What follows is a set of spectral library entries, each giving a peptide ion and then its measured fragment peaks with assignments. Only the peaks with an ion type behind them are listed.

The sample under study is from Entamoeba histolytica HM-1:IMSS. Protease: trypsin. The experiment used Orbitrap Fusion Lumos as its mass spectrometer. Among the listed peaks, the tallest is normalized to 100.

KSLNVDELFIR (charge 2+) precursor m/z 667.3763
1205.652  100 [y(10)]
1005.536  59 [y(8)]
792.424  59 [y(6)]
1118.619  53 [y(9)]
891.493  38 [y(7)]
677.398  34 [y(5)]
175.119  33 [y(1)]
426.235  14 [b(4)-NH3]
548.356  13 [y(4)]
658.867  13 [parent-NH3++]
216.134  13 [b(2)]
198.123  13 [b(2)-H2O]
658.371  12 [parent-H2O++]
Confidence: secure

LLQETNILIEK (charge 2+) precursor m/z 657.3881
199.180  100 [a(2)]
959.539  43 [y(8)]
535.298  42 [y(9)-H2O++]
1087.598  42 [y(9)]
502.323  32 [y(4)]
830.498  31 [y(7)]
227.175  28 [b(2)]
1070.574  28 [y(9)-NH3]
389.240  27 [y(3)]
147.113  23 [y(1)]
276.155  22 [y(2)]
258.145  19 [y(2)-H2O]
242.150  14 [int(LQ)]
615.406  11 [y(5)]
258.108  10 [int(QE)]
682.341  10 [b(6)-NH3]
729.451  10 [y(6)]
458.225  10 [int(ETNI)]
699.367  8 [b(6)]
941.532  8 [y(8)-H2O]
681.355  8 [b(6)-H2O]
355.234  7 [b(3)]
1069.590  7 [y(9)-H2O]
329.182  7 [int(TNI)]
216.098  7 [int(TN)]
812.450  6 [b(7)]
1200.687  6 [y(10)]
Confidence: secure

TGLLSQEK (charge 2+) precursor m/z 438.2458
129.102  100 [y(1)-H2O]
147.113  88 [y(1)]
130.086  70 [y(1)-NH3]
604.329  33 [y(5)]
491.246  24 [y(4)]
159.076  19 [b(2)]
717.411  12 [y(6)]
272.160  10 [b(3)]
131.081  9 [a(2)]
774.437  9 [y(7)]
102.055  8 [immonium E]
258.143  6 [y(2)-H2O]
276.156  6 [y(2)]
Confidence: secure

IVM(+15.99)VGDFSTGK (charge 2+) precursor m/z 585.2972
185.165  100 [a(2)]
711.330  78 [y(7)]
810.398  68 [y(8)]
957.434  55 [y(9)]
893.435  53 [y(9)-CH4SO]
213.160  45 [b(2)]
129.102  42 [y(1)-H2O]
360.195  34 [b(3)]
147.113  28 [y(1)]
247.111  26 [int(VM(+15.99))]
219.116  25 [int(VM(+15.99)-CO)]
539.282  25 [y(5)]
204.134  20 [y(2)]
392.215  20 [y(4)]
130.086  15 [y(1)-NH3]
305.182  14 [y(3)]
654.308  9 [y(6)]
Confidence: secure

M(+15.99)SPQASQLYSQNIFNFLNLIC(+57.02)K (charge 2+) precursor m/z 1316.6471
307.143  100 [y(2)]
1610.834  72 [y(13)]
1773.900  60 [y(14)]
297.156  58 [int(PQA)]
647.355  57 [y(5)]
226.119  56 [int(PQ)]
1168.617  53 [y(9)]
420.228  46 [y(3)]
531.223  43 [b(5)]
2103.077  38 [y(17) 13C]
533.311  36 [y(4)]
907.504  35 [y(7)]
1395.746  33 [y(11)]
1021.548  32 [y(8)]
760.442  32 [y(6)]
1886.990  29 [y(15)]
460.187  28 [b(4)]
2102.072  27 [y(17)]
625.333  26 [int(PQASQL)]
235.075  24 [b(2)]
384.187  22 [int(SPQA)]
512.247  20 [int(PQASQ)]
746.311  20 [b(7)]
859.394  20 [b(8)]
513.213  19 [b(5)-H2O]
1281.699  19 [y(10)]
1004.449  16 [b(9)-H2O]
728.302  15 [b(7)-H2O]
795.395  14 [b(8)-CH4SO]
841.388  14 [b(8)-H2O]
228.135  13 [int(NI)]
2173.097  12 [y(18)]
467.226  12 [b(5)-CH4SO]
Confidence: secure